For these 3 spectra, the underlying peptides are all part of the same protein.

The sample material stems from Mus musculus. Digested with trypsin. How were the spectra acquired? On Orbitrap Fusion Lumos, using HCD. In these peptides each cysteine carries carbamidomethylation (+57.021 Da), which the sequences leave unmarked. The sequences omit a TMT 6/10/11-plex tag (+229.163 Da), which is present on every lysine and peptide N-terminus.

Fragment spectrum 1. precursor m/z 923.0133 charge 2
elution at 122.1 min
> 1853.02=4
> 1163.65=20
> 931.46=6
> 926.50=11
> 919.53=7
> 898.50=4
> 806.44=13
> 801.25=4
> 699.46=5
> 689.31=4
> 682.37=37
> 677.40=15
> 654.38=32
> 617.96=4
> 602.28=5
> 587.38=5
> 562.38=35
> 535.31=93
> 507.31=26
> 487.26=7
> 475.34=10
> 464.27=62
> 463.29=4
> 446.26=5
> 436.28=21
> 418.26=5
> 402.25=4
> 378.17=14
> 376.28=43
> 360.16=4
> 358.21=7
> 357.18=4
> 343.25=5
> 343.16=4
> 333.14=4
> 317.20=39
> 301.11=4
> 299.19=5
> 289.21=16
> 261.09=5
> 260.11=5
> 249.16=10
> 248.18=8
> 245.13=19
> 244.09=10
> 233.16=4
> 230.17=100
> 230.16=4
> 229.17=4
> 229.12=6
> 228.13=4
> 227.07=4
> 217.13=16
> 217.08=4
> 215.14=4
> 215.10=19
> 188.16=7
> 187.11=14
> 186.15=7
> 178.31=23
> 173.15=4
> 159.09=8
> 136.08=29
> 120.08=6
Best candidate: SFAFPFLEDSVK
Match probability: 99%
Alternative assignments: -
Fragment matches: {"120.08": "immonium F", "187.11": "int SV", "217.13": "int FP-CO", "230.17": "tag ion", "245.13": "int FP", "289.21": "a1+", "317.20": "b1+", "358.21": "int PFL", "376.28": "y1+", "436.28": "a2+", "446.26": "b2-H2O+", "464.27": "b2+", "475.34": "y2+", "487.26": "int PFLE", "507.31": "a3+", "535.31": "b3+", "562.38": "y3+", "602.28": "int PFLED", "654.38": "a4+", "677.40": "y4+", "682.37": "b4+", "689.31": "int PFLEDS", "806.44": "y5+", "898.50": "a6+", "919.53": "y6+", "926.50": "b6+", "1163.65": "y8+"}

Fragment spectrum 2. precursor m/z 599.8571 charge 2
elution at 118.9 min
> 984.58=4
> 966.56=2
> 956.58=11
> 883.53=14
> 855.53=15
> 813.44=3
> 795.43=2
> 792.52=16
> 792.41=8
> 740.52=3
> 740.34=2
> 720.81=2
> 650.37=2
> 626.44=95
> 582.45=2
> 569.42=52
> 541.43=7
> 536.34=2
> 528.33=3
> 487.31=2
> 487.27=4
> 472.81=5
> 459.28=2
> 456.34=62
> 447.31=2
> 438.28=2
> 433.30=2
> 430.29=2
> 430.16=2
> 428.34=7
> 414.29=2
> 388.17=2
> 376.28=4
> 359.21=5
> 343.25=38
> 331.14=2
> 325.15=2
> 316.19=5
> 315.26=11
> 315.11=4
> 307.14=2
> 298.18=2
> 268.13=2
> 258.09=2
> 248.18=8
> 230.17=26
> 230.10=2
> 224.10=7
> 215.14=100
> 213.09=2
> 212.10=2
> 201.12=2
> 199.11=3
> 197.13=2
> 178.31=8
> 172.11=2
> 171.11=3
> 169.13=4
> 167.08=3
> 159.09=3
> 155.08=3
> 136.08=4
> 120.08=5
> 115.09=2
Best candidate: LLLGPCTPV
Match probability: 99%
Alternative assignments: -
Fragment matches: {"155.08": "int GP", "171.11": "int LG", "197.13": "y2-H2O+", "199.11": "int TP", "215.14": "y2+", "230.10": "int PC-CO", "230.17": "tag ion", "258.09": "int PC", "298.18": "y3-H2O+", "315.11": "int GPC", "315.26": "a1+", "316.19": "y3+", "343.25": "b1+", "428.34": "a2+", "456.34": "b2+", "541.43": "a3+", "569.42": "b3+", "626.44": "b4+", "855.53": "a6+", "883.53": "b6+", "956.58": "a7+", "966.56": "b7-H2O+", "984.58": "b7+"}

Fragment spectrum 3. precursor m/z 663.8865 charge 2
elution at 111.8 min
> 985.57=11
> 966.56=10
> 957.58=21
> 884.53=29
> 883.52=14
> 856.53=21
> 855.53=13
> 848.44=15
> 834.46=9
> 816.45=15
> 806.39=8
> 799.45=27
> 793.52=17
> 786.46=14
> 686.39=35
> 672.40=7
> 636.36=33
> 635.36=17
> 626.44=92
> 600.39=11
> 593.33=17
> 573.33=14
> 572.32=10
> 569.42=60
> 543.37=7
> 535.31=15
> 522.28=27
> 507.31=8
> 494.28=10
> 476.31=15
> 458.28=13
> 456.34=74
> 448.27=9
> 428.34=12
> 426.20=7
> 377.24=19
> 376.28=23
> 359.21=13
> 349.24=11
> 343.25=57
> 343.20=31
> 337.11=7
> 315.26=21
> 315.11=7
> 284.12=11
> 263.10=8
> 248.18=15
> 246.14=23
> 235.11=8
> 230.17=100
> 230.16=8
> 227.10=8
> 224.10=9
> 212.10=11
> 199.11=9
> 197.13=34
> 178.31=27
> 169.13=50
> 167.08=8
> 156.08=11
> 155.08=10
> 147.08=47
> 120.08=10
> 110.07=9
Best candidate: LLLGPCTPVQ
Match probability: 99%
Alternative assignments: -
Fragment matches: {"147.08": "y1+", "230.17": "tag ion", "246.14": "y2+", "315.11": "int GPC", "315.26": "a1+", "343.20": "y3+", "343.25": "b1+", "428.34": "a2+", "456.34": "b2+", "569.42": "b3+", "626.44": "b4+", "855.53": "a6+", "883.52": "b6+", "966.56": "b7-H2O+"}

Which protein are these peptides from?
Flavin-containing monooxygenase 5 (Fmo5, P97872).

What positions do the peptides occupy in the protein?
SFAFPFLEDSVK (333-344), LLLGPCTPV (463-471), LLLGPCTPVQ (463-472).

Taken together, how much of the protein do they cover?
The peptides cover 22 of the 533 residues, i.e. 4%.